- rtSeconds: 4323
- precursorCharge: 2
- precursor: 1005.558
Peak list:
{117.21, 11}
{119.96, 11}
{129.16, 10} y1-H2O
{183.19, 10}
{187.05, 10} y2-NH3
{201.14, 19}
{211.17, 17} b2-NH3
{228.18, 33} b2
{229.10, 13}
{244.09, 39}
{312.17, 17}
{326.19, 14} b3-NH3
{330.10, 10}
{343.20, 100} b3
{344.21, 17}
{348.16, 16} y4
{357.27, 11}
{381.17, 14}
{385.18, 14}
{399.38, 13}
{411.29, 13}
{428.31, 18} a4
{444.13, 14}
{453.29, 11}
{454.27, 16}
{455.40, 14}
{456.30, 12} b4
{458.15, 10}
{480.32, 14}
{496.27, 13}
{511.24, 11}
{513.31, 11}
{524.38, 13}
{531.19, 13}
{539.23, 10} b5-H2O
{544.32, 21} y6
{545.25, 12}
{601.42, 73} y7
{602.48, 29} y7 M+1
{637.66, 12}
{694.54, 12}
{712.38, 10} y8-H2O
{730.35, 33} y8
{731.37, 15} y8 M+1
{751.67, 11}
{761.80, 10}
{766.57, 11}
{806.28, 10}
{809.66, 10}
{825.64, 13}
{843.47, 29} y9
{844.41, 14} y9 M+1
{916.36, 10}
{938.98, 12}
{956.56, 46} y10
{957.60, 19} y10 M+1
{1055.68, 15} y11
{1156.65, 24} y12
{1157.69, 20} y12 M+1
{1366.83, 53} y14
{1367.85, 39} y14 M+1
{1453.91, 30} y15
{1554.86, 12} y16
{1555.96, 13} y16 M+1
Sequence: VQDITSPITVLLEGPVGSGK
Chance of being right: 0.99
Competing matches: none found
PTMs: none; Formula: C89H152N22O30; Theoretical neutral mass: 2009.1045 Da; Cleavages seen: 13 of 19; Source protein: Vesicle-fusing ATPase (A0A913X8W8); Protein positions: 530-549; Protein's organism: Exaiptasia diaphana; Observed mass: 2009.101 Da; Order not fixed by the main ion series: V1-Q2, P7-I8, P15-V16, G17-K20

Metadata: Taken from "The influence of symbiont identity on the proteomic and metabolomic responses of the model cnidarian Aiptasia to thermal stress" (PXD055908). Source organism: Exaiptasia diaphana. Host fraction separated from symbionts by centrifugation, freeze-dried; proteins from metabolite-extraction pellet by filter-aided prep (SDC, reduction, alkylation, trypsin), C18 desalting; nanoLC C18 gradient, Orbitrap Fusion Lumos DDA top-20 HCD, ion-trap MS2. Sample conditions: material: host tissue fraction (symbionts removed). Digestion of the proteins employed trypsin. Which instrument and fragmentation? Orbitrap Fusion Lumos and HCD. MS2 resolution: low (0.5 m/z tolerance).